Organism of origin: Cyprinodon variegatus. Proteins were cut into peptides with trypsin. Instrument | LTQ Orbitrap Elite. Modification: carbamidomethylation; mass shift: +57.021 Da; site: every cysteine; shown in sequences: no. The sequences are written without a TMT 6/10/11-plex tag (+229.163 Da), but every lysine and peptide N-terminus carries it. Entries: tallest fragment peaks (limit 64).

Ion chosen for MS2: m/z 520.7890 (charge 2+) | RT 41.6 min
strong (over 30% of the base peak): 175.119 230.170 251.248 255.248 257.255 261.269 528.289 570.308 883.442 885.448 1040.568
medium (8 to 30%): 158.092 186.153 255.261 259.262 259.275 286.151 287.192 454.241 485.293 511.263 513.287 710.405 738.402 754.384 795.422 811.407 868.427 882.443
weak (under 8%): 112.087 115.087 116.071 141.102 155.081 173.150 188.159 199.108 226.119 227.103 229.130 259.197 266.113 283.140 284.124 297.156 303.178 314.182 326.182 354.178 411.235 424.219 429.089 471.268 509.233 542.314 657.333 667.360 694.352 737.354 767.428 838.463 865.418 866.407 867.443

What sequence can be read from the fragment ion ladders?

A neutral mass of 1039.563 Da follows from the precursor at m/z 520.7890 with charge 2+.

y ions: C-terminus first, starting mass water plus a proton (19.018):
y1 175.119: +156.101 = R
y? 303.178: +128.059 = a gap that fits Q, or A + G (order open)
y? 471.268: +168.090 = a gap that fits A + P (order open)
y? 528.289: +57.021 = G
y? 657.333: +129.044 = E
y? 754.384: +97.051 = P
Spacing between the final y ion and MH+: 286.19 = G with the terminal +229.16

b series from the N-terminal end, starting value H+ (1.007):
b1 287.192: +286.185 = G with the terminal +229.16
b3 513.287: +226.095 = a gap that fits E + P (order open)
b4 570.308: +57.021 = G
b5 667.360: +97.052 = P
b6 738.402: +71.042 = A
b7 795.422: +57.020 = G
Whole peptide (MH+, less water) minus the last b ion: 227.14 = a gap that fits A + R, or L/I + N, or Q + V (order open)

b 795.422 plus y 175.119 differs from the neutral mass plus two protons by 71.04 = A

Peptide matched to the spectrum: GPEGPAGAR, computed mass 1039.561 Da.

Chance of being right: 99%
Fragment annotation: 112.087 immonium R-NH3, 158.092 y1-NH3, 175.119 y1, 226.119 int. GPA, 229.130 y2-NH3, 230.170 whole tag, 259.197 a1, 266.113 int. PEG-H2O, 283.140 int. GPAG, 284.124 int. PEG, 286.151 y3-NH3, 287.192 b1, 297.156 int. PAGA, 303.178 y3, 454.241 y5-NH3, 471.268 y5, 485.293 a3, 509.233 int. PEGPAG, 511.263 y6-NH3, 513.287 b3, 528.289 y6, 542.314 a4, 570.308 b4, 657.333 y7, 667.360 b5, 710.405 a6, 737.354 y8-NH3, 738.402 b6, 754.384 y8, 767.428 a7, 795.422 b7, 1040.568 prec